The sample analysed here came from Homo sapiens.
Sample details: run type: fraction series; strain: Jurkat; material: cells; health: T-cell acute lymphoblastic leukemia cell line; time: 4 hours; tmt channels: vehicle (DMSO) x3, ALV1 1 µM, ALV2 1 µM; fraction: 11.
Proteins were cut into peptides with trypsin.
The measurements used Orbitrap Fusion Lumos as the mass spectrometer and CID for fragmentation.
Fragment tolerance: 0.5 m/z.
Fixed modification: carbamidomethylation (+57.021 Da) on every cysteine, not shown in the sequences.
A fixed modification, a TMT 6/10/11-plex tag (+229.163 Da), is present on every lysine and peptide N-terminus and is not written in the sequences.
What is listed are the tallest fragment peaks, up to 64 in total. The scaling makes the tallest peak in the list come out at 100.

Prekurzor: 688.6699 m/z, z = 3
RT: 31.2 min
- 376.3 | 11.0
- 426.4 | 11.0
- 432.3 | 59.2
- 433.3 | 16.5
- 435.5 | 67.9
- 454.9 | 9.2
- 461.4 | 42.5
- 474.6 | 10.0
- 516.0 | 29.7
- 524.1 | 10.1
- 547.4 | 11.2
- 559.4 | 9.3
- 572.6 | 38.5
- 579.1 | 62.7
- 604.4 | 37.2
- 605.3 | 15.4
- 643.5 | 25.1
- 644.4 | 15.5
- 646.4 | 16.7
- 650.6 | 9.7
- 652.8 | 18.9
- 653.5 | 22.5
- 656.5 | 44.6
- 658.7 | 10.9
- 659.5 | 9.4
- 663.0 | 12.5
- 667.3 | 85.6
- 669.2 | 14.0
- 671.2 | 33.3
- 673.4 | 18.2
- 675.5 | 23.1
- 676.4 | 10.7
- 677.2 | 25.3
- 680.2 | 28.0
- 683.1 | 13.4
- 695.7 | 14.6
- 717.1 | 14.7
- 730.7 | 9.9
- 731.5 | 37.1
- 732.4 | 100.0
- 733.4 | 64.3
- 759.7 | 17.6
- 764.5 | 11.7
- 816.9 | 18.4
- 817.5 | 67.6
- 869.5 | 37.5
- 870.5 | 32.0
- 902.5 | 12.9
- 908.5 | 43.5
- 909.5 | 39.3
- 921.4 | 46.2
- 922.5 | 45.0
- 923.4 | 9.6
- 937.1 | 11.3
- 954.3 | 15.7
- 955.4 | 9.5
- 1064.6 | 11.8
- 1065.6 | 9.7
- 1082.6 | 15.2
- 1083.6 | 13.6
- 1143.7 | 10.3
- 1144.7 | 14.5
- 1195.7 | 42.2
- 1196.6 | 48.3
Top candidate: NSQSFDSSLHGAGN(deam)GISR
ID confidence: 0.90
Modified residues: deamidation on N14
Elemental formula: C82[13C]4H135N26[15N]O32
Matched intensity: 47%
Taxon: Homo sapiens
Measured neutral mass: 2062.988 Da
Order taken from the database: N1-S2, F5-D6, G15-R18
Fragment matches: y9-H2O++ at 426.4; y4 at 432.3; y4 M+1 at 433.3; y9++ at 435.5; y5 at 547.4; b3 at 559.4; y12++ at 579.1; y6 at 604.4; y6 M+1 at 605.3; b4 at 646.4; b10++ at 667.3; y7 at 675.5; y7 M+1 at 676.4; b11++ at 695.7; y8 at 732.4; b13++ at 759.7; b14++ at 816.9; y16++ at 817.5; y9 at 869.5; b6 at 908.5; b8-H2O at 1064.6; b8-H2O M+1 at 1065.6; b8 at 1082.6; b9 at 1195.7